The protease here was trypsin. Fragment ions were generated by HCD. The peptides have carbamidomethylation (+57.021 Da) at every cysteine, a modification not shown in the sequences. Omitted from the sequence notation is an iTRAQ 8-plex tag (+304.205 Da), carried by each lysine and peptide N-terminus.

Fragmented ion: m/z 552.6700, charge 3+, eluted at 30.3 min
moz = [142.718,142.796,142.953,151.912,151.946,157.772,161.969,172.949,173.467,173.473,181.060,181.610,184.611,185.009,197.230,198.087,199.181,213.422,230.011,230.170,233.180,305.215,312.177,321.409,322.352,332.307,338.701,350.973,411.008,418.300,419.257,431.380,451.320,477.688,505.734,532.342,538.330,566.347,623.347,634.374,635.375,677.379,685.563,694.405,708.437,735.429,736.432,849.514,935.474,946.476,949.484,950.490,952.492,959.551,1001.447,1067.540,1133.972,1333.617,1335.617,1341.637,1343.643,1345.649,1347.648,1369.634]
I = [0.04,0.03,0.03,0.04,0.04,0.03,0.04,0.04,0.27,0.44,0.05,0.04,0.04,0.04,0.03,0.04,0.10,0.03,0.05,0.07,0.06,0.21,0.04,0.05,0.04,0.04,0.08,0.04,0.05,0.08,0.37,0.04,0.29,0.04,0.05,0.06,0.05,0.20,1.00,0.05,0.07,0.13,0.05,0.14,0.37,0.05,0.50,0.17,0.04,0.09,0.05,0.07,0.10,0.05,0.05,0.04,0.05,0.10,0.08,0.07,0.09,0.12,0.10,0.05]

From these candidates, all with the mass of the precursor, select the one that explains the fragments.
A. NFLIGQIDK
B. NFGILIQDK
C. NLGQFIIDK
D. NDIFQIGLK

Choice B (NFGILIQDK).

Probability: 0.99
Marked peaks: 623.347 is b3 | 736.432 is b4 | 419.257 is b1 | 708.437 is a4 | 451.320 is y1 | 305.215 is cleaved tag | 566.347 is y2 | 849.514 is b5 | 694.405 is y3 | 677.379 is y3-NH3 | 338.701 is y3-H2O 2+ | 538.330 is a2